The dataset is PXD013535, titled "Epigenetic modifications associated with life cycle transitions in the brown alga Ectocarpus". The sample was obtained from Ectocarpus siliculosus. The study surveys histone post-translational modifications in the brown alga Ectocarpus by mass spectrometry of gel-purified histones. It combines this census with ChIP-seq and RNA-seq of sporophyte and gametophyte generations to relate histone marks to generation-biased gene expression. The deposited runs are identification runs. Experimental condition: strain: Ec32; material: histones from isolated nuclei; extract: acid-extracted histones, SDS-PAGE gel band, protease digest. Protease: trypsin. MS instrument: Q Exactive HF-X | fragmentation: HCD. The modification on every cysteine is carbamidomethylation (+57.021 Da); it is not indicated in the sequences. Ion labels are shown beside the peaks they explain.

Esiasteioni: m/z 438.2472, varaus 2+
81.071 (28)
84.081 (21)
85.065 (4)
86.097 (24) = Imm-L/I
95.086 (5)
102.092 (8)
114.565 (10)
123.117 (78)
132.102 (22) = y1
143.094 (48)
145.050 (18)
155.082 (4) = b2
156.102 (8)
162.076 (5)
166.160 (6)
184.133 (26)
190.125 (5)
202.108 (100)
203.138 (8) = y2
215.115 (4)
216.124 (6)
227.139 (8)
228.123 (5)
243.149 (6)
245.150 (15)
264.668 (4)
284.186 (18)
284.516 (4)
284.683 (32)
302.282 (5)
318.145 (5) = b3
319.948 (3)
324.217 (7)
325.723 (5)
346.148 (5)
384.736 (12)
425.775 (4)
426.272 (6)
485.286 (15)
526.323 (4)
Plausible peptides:
1. GPYLLEAL 0.35
Observed mass: 874.480 Da